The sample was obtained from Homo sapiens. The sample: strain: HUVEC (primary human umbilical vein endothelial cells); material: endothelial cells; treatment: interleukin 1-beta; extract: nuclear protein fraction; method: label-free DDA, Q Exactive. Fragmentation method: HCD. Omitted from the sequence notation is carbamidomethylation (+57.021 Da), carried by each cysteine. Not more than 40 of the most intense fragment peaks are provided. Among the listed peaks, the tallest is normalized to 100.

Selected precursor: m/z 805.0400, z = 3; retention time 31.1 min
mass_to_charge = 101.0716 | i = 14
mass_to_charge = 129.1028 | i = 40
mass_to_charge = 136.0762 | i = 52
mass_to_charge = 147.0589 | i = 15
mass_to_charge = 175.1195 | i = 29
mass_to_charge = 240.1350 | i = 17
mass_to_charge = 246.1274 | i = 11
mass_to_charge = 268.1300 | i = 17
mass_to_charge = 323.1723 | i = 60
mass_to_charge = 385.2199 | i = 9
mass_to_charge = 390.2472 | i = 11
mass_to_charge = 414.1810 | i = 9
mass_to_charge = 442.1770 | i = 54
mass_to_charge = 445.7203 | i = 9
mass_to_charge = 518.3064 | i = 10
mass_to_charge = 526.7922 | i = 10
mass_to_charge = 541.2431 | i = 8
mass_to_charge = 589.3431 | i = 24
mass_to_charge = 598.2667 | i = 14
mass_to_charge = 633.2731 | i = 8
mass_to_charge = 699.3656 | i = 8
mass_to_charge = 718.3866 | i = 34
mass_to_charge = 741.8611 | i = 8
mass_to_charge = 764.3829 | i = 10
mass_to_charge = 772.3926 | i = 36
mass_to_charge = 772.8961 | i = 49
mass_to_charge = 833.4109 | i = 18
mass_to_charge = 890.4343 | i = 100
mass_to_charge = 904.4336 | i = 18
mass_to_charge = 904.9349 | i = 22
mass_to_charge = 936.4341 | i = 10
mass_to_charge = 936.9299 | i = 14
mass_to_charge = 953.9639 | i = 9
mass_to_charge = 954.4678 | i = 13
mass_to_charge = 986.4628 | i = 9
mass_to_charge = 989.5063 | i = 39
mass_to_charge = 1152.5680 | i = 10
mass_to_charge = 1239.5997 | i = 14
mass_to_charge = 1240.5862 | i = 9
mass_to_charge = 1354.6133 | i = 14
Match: [+43.0058]-QGVMVGMGQKDSYVGDEAQSKR [0.90]
Calculated mass: 2412.1162 Da
Precursor mass error: -7.5 ppm
Explained intensity: 52%
Backbone bonds with an ion: 11 of 21
Precursor neutral mass: 2412.098 Da
Order not shown by the fragments: Q1-Q9, K10-D11, S20-K21
Ions assigned: y8 at 890.4343, b4-NH3 at 442.1770, immonium Y at 136.0762, y9 at 989.5063, y6 at 718.3866, y1 at 175.1195, y5 at 589.3431, y7 at 833.4109, b6-NH3 at 598.2667, y11 at 1239.5997, immonium Q at 101.0716, y3 at 390.2472, y4 at 518.3064, y10 at 1152.5680, y8²⁺ at 445.7203, b5-NH3 at 541.2431, y13²⁺ at 741.8611